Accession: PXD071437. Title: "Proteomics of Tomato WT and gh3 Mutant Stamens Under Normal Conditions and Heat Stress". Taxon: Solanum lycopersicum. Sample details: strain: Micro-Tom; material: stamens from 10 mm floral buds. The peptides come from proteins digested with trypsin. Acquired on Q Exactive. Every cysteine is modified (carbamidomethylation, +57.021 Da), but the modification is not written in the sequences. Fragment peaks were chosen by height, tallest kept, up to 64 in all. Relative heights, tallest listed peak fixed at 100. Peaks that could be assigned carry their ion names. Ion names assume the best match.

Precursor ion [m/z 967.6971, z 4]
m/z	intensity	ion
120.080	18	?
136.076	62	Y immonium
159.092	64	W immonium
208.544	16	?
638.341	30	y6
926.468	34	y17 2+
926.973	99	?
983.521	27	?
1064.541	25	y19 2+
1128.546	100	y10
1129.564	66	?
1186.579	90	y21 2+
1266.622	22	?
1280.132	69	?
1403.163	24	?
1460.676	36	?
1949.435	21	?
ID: WSYDGVEINDMSVEDYITATANKHPVYMPHTAGR (about even)
Precursor neutral mass: 3866.759 Da